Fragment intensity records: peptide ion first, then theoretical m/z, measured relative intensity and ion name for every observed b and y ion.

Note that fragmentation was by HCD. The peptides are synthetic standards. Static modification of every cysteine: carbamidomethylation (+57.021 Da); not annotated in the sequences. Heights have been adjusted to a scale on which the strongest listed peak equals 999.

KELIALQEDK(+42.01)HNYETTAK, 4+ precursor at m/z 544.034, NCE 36
147.113; 400 <y1>
218.150; 270 <y2>
258.145; 290 <b2>
319.198; 160 <y3>
371.229; 260 <b3>
420.245; 230 <y4>
482.230; 130 <y8^2+>
484.313; 320 <b4>
549.288; 120 <y5>
555.350; 999 <b5>
567.283; 180 <y9^2+>
624.796; 70 <y10^2+>
668.434; 240 <b6>
689.318; 200 <y11^2+>
712.351; 120 <y6>
826.394; 320 <y7>
963.453; 190 <y8>

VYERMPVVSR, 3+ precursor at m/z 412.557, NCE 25
175.119; 40 <y1>
262.151; 20 <y2>
263.139; 30 <b2>
274.645; 20 <b4^2+>
279.174; 30 <y5^2+>
340.165; 20 <b5^2+>
361.219; 110 <y3>
388.692; 20 <b6^2+>
422.745; 70 <y7^2+>
460.288; 30 <y4>
487.266; 629 <y8^2+>
487.760; 330 <b8^2+>
548.283; 30 <b4>
557.341; 80 <y5>
568.798; 999 <y9^2+>
679.323; 50 <b5>
688.381; 20 <y6>
875.444; 10 <b7>

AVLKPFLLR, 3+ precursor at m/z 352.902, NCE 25
171.113; 160 <b2>
175.119; 50 <y1>
288.203; 90 <y2>
323.208; 410 <y5^2+>
387.255; 200 <y6^2+>
401.287; 70 <y3>
443.797; 100 <y7^2+>
493.331; 80 <y8^2+>
548.355; 50 <y4>
645.408; 999 <y5>
656.413; 10 <b6>
773.503; 30 <y6>

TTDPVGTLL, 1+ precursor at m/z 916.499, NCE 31
245.186; 110 <y2>
318.130; 490 <b3>
415.182; 509 <b4>
514.251; 340 <b5>
571.272; 440 <b6>
599.376; 999 <y6>
672.320; 629 <b7>
714.403; 100 <y7>
785.404; 370 <b8>

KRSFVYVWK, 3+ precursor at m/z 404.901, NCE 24
147.113; 150 <y1>
216.634; 30 <y3^2+>
260.156; 30 <b4^2+>
298.166; 200 <y4^2+>
309.690; 220 <b5^2+>
333.192; 450 <y2>
347.700; 30 <y5^2+>
391.221; 90 <b6^2+>
432.261; 440 <y3>
440.756; 80 <b7^2+>
519.304; 90 <b4>
533.795; 60 <b8^2+>
542.801; 120 <y8^2+>
595.324; 999 <y4>
618.372; 150 <b5>
694.392; 80 <y5>
781.436; 90 <b6>
880.504; 110 <b7>

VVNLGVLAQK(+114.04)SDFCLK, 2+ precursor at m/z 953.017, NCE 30
199.144; 170 <b2>
260.197; 90 <y2>
313.187; 879 <b3>
420.228; 150 <y3>
426.271; 90 <b4>
483.293; 480 <b5>
567.296; 300 <y4>
582.361; 270 <b6>
682.323; 210 <y5>
695.445; 100 <b7>
740.385; 120 <y12^2+>
769.355; 420 <y6>
796.927; 210 <y13^2+>
853.948; 170 <y14^2+>
1011.493; 430 <y7>
1139.551; 490 <y8>
1210.589; 879 <y9>
1323.673; 999 <y10>
1422.741; 200 <y11>
1479.762; 689 <y12>
1592.846; 150 <y13>